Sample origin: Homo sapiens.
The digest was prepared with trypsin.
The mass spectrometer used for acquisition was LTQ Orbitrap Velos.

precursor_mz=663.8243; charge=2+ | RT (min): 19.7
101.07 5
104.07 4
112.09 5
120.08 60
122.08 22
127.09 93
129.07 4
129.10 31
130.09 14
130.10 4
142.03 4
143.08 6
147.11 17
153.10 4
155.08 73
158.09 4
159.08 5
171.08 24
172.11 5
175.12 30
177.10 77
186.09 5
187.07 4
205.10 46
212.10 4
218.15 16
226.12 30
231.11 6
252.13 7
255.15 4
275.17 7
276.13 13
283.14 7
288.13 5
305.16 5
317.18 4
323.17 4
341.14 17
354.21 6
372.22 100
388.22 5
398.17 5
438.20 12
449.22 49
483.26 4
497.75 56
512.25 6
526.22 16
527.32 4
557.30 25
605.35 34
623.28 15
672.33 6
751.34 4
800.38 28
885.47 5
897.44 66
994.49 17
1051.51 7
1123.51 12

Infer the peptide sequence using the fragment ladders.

With m/z 663.8243 and charge 2+, the precursor has a neutral mass of 1325.634 Da.

The y ladder begins at 19.018 (water plus a proton) and is read from the C-terminus:
y1 147.11: +128.09 = K
y2 218.15: +71.04 = A
y3 275.17: +57.02 = G
y4 372.22: +97.05 = P
y6 557.30: +185.08 = maybe A + N, or G + Q; order not shown
y7 672.33: +115.03 = D
y 800.38: +128.05 = maybe Q, or A + G; order not shown
y 897.44: +97.06 = P
y 994.49: +97.05 = P
y 1051.51: +57.02 = G
The last y ion falls 275.13 short of MH+, which corresponds to maybe F + Q, or K + M(+15.99); order not shown

b-ion ladder, read starting at the N-terminus, from a single proton (1.007):
b2 205.10: +204.09 = maybe F + G; order not shown
b3 276.13: +71.03 = A

Reading, N- to C-terminus: <204.09>AGPP<128.05>D<185.08>PGAK (unresolved stretches are given as masses).

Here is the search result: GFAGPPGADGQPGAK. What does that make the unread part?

- GF: calculated 204.090, observed 204.09
- GA: calculated 128.059, observed 128.05
- GQ: calculated 185.080, observed 185.08
Whole peptide: calculated 1325.636 Da, measured 1325.634.

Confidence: almost certain
Ion assignments: 147.11 = y1, 218.15 = y2, 275.17 = y3, 372.22 = y4, 557.30 = y6, 672.33 = y7, 800.38 = y9, 897.44 = y10, 449.22 = y10++, 994.49 = y11, 497.75 = y11++, 1051.51 = y12, 205.10 = b2, 276.13 = b3, 129.10 = y1-H2O, 130.09 = y1-NH3, 354.21 = y4-H2O, 483.26 = y5-NH3, 177.10 = a2, 127.09 = int. GP-CO, 129.07 = int. AG, 155.08 = int. GP, 158.09 = int. GQ-CO, 159.08 = int. AD-CO, 186.09 = int. GQ, 187.07 = int. AD, 226.12 = int. QP, 252.13 = int. GPP, 283.14 = int. GQP, 323.17 = int. AGPP, 341.14 = int. PGAD, 398.17 = int. DGQP, 438.20 = int. PPGAD, 526.22 = int. PGADGQ, 101.07 = imm Q, 120.08 = imm F